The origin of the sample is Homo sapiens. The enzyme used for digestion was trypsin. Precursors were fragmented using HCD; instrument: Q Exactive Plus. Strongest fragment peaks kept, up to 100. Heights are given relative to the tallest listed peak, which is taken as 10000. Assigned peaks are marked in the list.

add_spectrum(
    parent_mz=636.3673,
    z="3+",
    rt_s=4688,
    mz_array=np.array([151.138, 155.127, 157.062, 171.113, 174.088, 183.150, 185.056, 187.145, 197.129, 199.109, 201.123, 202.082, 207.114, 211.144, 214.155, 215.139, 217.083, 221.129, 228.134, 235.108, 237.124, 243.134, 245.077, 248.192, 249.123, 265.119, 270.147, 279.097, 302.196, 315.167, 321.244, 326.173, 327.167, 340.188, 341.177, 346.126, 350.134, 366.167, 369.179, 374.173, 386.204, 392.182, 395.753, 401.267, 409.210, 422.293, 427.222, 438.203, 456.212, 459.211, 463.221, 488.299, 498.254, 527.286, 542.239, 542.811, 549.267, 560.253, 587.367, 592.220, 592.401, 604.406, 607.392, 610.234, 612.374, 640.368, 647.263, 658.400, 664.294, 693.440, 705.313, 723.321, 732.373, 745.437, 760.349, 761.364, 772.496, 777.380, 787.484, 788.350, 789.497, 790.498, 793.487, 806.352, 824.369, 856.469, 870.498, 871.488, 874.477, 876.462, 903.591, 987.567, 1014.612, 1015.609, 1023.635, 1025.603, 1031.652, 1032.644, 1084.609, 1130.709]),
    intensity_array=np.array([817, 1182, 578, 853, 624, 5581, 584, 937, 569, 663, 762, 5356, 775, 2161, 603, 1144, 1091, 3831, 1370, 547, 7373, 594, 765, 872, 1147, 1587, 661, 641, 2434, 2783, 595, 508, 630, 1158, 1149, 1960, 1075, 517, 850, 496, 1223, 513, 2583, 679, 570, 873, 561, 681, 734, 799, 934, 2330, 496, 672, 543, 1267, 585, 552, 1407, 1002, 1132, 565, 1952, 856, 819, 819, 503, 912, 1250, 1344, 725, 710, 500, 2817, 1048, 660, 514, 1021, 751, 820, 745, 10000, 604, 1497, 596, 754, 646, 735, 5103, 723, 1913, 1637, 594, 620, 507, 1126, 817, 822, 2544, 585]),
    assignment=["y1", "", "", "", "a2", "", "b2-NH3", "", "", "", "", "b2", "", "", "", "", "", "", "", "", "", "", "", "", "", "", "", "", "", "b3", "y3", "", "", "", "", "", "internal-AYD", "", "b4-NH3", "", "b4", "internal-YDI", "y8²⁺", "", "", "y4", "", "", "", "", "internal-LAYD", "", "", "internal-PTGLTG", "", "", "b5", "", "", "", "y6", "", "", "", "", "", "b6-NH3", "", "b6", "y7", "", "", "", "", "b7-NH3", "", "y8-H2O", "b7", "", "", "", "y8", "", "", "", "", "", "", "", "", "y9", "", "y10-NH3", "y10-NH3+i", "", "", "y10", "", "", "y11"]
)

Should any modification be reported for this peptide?
Modified: yes (a SILAC label on K18).

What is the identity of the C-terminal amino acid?
That is lysine (K).

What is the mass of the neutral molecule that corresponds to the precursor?
Computed: 1906.080 Da. Method: (m/z − 1.00728) × 3.

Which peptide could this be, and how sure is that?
{"SNLAYDIVQLPTGLTGIK(+4.03)": "99%"}